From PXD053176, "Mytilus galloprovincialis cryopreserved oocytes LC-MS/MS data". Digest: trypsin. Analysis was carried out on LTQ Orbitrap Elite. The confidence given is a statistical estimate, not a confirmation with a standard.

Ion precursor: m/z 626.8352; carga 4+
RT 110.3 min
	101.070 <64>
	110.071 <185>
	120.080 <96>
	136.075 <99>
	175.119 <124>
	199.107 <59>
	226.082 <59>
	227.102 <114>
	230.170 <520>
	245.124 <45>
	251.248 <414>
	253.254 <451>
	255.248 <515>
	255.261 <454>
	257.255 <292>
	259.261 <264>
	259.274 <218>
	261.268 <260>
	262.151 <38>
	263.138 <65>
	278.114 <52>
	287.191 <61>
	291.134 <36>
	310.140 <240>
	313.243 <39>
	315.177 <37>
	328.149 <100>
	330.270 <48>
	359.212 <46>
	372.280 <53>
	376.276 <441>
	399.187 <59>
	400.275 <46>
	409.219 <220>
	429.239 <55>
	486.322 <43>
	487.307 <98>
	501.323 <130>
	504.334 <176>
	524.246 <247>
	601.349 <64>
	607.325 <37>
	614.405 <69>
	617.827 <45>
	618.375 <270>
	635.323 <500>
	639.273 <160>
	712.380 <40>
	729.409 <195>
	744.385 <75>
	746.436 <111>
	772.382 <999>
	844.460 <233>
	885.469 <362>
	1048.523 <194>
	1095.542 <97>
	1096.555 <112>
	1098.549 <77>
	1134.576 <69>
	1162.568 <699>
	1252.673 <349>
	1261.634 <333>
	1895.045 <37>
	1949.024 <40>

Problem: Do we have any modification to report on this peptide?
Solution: Yes, the peptide is modified: a TMT 6/10/11-plex tag on the N-terminus and a TMT 6/10/11-plex tag on K17.

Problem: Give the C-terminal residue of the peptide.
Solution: K (lysine).

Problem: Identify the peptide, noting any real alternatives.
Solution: [+229.1629]-EFEHIYNVPETAVQNQK[+229.1629], near certain

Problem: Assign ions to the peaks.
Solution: 101.070 = imm. Q | 110.071 = imm. H | 120.080 = imm. F | 136.075 = imm. Y | 199.107 = int PE-CO | 227.102 = int PE | 230.170 = intact tag | 278.114 = int YN | 310.140 = int PET-H2O | 328.149 = int PET | 359.212 = b1 | 376.276 = y1 | 399.187 = int PETA | 486.322 = y2-H2O | 487.307 = y2-NH3 | 504.334 = y2 | 601.349 = y3-NH3 | 607.325 = a3 | 618.375 = y3 | 635.323 = b3 | 729.409 = y4-NH3 | 744.385 = a4 | 746.436 = y4 | 772.382 = b4 | 885.469 = b5 | 1048.523 = b6 | 1134.576 = a7 | 1162.568 = b7 | 1261.634 = b8

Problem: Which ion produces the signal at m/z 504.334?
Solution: m/z 504.334 is identified as y2, representing the last 2 residues (QK), charge 1+.